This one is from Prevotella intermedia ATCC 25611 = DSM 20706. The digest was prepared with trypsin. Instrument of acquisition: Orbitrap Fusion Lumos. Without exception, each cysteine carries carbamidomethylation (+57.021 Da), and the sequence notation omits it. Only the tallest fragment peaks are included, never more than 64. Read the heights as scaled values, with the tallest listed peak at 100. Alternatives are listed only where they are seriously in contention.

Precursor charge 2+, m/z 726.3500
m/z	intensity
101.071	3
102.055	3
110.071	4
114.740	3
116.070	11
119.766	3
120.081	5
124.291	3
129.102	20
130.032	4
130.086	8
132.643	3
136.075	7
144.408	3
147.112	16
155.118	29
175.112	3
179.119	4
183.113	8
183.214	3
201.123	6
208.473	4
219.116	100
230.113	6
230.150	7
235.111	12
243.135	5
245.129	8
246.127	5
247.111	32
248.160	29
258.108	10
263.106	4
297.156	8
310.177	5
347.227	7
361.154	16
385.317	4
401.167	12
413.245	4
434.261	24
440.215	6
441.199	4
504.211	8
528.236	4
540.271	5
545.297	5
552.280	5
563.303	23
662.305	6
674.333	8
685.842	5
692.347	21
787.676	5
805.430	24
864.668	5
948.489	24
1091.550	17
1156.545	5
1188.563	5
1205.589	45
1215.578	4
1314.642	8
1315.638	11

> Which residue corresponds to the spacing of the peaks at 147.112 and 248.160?
The separation is 101.048, consistent with threonine (T) at residue mass 101.048.

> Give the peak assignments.
147.11: y(1) | 248.16: y(2) | 347.23: y(3) | 434.26: y(4) | 563.30: y(5) | 692.35: y(6) | 805.43: y(7) | 948.49: y(8) | 1091.55: y(9) | 1205.59: y(10) | 247.11: b(2) | 361.15: b(3) | 504.21: b(4) | 129.10: y(1)-H2O | 130.09: y(1)-NH3 | 230.15: y(2)-H2O | 545.30: y(5)-H2O | 674.33: y(6)-H2O | 1188.56: y(10)-NH3 | 183.11: b(2)-CH4SO | 297.16: b(3)-CH4SO | 440.22: b(4)-CH4SO | 219.12: a(2) | 201.12: VT internal | 230.11: NE[+14.0157]-CO internal | 243.14: LE internal | 258.11: NE[+14.0157] internal | 401.17: NE[+14.0157]E[+14.0157] internal | 102.06: immonium E

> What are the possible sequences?
- M[+15.9949]VNE[+14.0157]E[+14.0157]LEESVTK	90%

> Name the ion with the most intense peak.
m/z 219.116 = a(2); the first 2 residues (MV), charge 1+, minus CO.

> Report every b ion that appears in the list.
b2, b3 and b4.

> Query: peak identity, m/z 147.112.
m/z 147.112 is y(1): the last residue (K), charge 1+.

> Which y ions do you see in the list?
y1, y2, y3, y4, y5, y6, y7, y8, y9 and y10.